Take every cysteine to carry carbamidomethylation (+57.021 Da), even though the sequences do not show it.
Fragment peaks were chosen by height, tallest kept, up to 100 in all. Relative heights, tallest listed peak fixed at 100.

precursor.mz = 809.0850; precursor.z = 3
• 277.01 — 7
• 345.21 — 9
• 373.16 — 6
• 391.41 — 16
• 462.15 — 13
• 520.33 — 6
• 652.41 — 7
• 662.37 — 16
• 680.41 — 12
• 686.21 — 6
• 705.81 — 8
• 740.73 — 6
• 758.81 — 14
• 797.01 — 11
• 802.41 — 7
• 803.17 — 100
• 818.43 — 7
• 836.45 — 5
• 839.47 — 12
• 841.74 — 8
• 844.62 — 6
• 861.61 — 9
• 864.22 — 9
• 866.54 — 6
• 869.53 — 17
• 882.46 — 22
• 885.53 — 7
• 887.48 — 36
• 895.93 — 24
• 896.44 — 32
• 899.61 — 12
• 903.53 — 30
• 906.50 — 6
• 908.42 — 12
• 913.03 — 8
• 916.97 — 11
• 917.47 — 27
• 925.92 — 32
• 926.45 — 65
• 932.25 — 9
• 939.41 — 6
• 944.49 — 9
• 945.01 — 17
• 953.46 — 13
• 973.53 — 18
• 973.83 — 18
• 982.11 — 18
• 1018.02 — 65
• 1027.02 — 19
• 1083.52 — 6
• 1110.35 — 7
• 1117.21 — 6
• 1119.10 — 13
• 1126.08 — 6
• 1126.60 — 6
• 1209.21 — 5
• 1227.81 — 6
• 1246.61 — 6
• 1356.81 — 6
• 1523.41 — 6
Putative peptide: TSAIFDPQGEAELYLQSLADTR 0.99
PTMs: none
Chemical formula: C106H165N27O38
Mass error: +21.5 ppm
Share of listed intensity explained: 55%
Bonds covered: 15 of 21
Species: Desulfonema magnum
Neutral mass: 2424.233 Da
Fragment matches: 345.21 = a4; 391.41 = y3; 462.15 = y4; 520.33 = b5; 662.37 = y6; 680.41 = b13++; 803.17 = prec-H2O+++; 818.43 = b15++; 882.46 = b16++; 885.53 = y8-H2O; 896.44 = y16++; 903.53 = y8; 916.97 = b17-H2O++; 917.47 = b9; 925.92 = b17++; 944.49 = y17-H2O++; 953.46 = y17++; 973.53 = b18-H2O++; 1018.02 = b19++; 1027.02 = y18++; 1083.52 = y19++; 1117.21 = b21-H2O++; 1119.10 = y20++; 1126.08 = b21++; 1246.61 = b12

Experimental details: The analysed material came from Desulfonema magnum str. Montpellier. The sample: material: cells; medium: benzoate; extract: whole-cell lysate, in-solution tryptic digest (shotgun). The digestion used trypsin. Analysis was carried out on Bruker Daltonics amaZon series. Low-resolution MS/MS; allow 0.5 m/z on fragment masses.